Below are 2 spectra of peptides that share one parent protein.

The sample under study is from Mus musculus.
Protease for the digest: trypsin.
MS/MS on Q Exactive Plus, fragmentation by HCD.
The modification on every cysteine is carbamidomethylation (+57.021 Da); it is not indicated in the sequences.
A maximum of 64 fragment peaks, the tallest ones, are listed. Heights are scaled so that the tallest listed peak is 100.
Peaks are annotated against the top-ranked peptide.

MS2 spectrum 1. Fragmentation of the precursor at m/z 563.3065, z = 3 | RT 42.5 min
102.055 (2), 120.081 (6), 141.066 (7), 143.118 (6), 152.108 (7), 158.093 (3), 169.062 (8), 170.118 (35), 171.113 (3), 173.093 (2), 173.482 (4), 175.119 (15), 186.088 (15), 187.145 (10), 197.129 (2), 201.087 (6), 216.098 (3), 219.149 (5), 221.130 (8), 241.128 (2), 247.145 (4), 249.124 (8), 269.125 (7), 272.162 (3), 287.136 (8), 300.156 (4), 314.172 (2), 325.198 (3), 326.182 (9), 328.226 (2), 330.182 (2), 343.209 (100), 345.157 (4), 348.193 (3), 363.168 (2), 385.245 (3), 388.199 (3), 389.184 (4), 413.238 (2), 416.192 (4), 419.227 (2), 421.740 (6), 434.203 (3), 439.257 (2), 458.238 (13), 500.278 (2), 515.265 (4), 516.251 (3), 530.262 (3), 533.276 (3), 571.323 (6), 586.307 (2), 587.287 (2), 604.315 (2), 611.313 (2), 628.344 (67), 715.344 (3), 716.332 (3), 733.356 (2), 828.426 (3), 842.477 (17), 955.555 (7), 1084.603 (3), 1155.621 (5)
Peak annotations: 175.119 = y1; 343.209 = y3; 458.238 = y4; 571.323 = y5; 628.344 = y6; 842.477 = y7; 421.740 = y7 2+; 955.555 = y8; 1084.603 = y9; 1155.621 = y10; 186.088 = b2; 287.136 = b3; 434.203 = b4; 533.276 = b5; 604.315 = b6; 733.356 = b7; 325.198 = y3-H2O; 326.182 = y3-NH3; 611.313 = y6-NH3; 169.062 = b2-NH3; 269.125 = b3-H2O; 416.192 = b4-H2O; 515.265 = b5-H2O; 516.251 = b5-NH3; 586.307 = b6-H2O; 587.287 = b6-NH3; 715.344 = b7-H2O; 716.332 = b7-NH3; 828.426 = b8-H2O; 158.093 = a2; 143.118 = VA-CO internal; 171.113 = VA internal; 173.093 = AE-CO internal; 201.087 = AE internal; 216.098 = NT internal; 219.149 = FV-CO internal; 221.130 = TF-CO internal; 247.145 = FV internal; 249.124 = TF internal; 272.162 = K[hydroxyisobutyryl]G internal; 300.156 = VAE internal; 314.172 = AEL internal; 328.226 = LK[hydroxyisobutyryl] internal; 330.182 = TFV-H2O internal; 345.157 = NTF-H2O internal; 348.193 = TFV internal; 363.168 = NTF internal; 385.245 = LK[hydroxyisobutyryl]G internal; 413.238 = VAEL internal; 419.227 = TFVA internal; 102.055 = imm. E; 120.081 = imm. F
Putative peptide: ANTFVAELK[hydroxyisobutyryl]GLDPAR
Confidence: strong, 90%

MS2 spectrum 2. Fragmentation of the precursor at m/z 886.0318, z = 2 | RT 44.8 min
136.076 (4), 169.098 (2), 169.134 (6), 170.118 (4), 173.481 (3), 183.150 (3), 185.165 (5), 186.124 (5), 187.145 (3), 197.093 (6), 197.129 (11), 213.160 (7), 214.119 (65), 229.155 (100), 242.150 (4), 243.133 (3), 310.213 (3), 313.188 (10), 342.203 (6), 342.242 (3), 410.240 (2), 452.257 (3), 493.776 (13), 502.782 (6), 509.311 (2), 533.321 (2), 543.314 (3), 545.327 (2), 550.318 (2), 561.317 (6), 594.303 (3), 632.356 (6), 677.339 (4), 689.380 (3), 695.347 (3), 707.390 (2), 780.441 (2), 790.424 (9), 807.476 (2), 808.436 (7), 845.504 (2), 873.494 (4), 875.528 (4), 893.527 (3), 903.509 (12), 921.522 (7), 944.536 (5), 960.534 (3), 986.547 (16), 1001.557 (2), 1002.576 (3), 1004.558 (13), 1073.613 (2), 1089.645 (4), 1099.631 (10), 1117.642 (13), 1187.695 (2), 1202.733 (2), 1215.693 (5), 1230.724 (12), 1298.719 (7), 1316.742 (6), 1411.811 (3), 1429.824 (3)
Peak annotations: 229.155 = y2; 342.242 = y3; 214.119 = b2; 313.188 = b3; 410.240 = b4; 509.311 = b5; 873.494 = b9; 944.536 = b10; 1001.557 = b11; 1215.693 = b12; 1316.742 = b13; 1429.824 = b14; 197.093 = b2-NH3; 1298.719 = b13-H2O; 1411.811 = b14-H2O; 186.124 = a2; 845.504 = a9; 1187.695 = a12; 169.134 = VP-CO internal; 185.165 = VI-CO internal; 197.129 = VP internal; 213.160 = VI internal; 310.213 = PVI internal; 561.317 = PVIGGH internal
Putative peptide: VNVPVIGGHAGK[hydroxyisobutyryl]TIIPL
Confidence: strong, 90%

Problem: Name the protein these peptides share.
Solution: Malate dehydrogenase, mitochondrial (Mdh2, P08249).

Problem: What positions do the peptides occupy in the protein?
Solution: ANTFVAELKGLDPAR (177-191), VNVPVIGGHAGKTIIPL (192-208).

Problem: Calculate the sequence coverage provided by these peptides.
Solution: They cover 32 of 338 residues (9%).